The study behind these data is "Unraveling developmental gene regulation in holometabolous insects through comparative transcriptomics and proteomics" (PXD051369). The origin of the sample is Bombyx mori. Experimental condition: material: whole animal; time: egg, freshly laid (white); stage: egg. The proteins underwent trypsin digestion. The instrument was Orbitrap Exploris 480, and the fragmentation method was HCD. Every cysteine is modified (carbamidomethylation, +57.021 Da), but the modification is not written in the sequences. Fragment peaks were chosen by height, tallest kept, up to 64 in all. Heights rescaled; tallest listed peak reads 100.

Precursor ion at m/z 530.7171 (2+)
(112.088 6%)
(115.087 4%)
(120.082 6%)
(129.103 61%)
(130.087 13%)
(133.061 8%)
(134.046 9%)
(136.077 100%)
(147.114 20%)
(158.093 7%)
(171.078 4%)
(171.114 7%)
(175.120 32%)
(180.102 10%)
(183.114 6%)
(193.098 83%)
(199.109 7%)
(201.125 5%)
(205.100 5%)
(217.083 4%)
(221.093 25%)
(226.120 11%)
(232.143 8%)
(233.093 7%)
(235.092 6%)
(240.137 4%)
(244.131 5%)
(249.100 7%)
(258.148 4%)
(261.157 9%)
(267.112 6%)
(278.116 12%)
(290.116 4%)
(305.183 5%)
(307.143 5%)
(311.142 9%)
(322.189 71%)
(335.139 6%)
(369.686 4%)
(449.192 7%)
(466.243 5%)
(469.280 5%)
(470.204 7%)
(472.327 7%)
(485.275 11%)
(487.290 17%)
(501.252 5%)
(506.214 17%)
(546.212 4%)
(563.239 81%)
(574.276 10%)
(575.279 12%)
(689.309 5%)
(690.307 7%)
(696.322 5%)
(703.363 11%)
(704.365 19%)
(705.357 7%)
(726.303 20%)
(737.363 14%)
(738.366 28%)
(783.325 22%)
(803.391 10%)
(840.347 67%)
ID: GYGGYGGGCGR (90%)
Elemental formula: C43H61N15O15S | Calculated mass: 1059.4192 Da | Share of listed intensity explained: 50% | Backbone bonds with an ion: 8 of 10 | Residues whose order the peaks leave open: G1-Y2, G8-C9
Fragment annotation: 112.088: imm R-17, 136.077: imm Y, 158.093: y1-17, 175.120: y1, 193.098: a2, 221.093: b2, 232.143: y2, 278.116: b3, 307.143: a4, 335.139: b4, 449.192: y4, 506.214: y5, 546.212: y6-17, 563.239: y6, 726.303: y7, 783.325: y8, 840.347: y9